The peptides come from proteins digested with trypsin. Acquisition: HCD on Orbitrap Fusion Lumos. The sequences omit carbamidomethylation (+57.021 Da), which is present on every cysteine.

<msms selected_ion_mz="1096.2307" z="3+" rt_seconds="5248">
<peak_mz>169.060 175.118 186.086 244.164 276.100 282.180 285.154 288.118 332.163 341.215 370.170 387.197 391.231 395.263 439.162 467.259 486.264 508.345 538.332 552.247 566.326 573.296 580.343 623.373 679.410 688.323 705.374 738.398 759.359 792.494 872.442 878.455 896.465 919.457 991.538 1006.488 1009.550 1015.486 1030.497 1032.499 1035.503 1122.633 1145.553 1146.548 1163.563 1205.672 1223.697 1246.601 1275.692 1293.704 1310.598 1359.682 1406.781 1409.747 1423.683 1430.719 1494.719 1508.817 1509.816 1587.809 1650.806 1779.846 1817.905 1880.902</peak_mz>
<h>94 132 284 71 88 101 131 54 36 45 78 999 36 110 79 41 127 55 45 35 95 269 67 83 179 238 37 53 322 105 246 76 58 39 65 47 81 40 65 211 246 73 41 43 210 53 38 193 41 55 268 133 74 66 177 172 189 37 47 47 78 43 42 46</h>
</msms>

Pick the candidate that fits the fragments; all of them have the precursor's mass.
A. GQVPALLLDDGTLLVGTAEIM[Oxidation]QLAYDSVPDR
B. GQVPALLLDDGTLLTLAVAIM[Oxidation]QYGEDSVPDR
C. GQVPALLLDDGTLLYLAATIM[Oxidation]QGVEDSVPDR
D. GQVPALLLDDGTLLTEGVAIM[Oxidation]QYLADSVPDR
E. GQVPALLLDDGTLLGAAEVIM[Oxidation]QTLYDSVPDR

It's D: GQVPALLLDDGTLLTEGVAIM[Oxidation]QYLADSVPDR. Tally of matched b and y ions: 17 for A, 14 for B, 13 for C, 22 for D and 13 for E.

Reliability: confident
Peak annotations:
* 169.06 = b2-NH3
* 175.12 = y1
* 186.09 = b2
* 276.10 = internal M[Oxidation]Q
* 282.18 = internal PAL
* 285.15 = b3
* 288.12 = internal TEG
* 332.16 = internal AIM[Oxidation]
* 341.22 = internal GVAI
* 370.17 = y3-NH3
* 387.20 = y3
* 395.26 = internal PALL
* 439.16 = internal M[Oxidation]QY
* 486.26 = y4
* 508.35 = internal PALLL
* 538.33 = a6
* 552.25 = internal IM[Oxidation]QY
* 566.33 = b6
* 573.30 = y5
* 623.37 = internal PALLLD
* 679.41 = b7
* 688.32 = y6
* 759.36 = y7
* 792.49 = b8
* 872.44 = y8
* 1035.50 = y9
* 1145.55 = y10-H2O
* 1146.55 = y10-H2O M+1
* 1163.56 = y10
* 1246.60 = y11-CH4SO
* 1275.69 = b13-H2O
* 1293.70 = b13
* 1310.60 = y11
* 1359.68 = y12-CH4SO
* 1406.78 = b14
* 1423.68 = y12
* 1430.72 = y13-CH4SO
* 1494.72 = y13
* 1650.81 = y15
* 1779.85 = y16
* 1880.90 = y17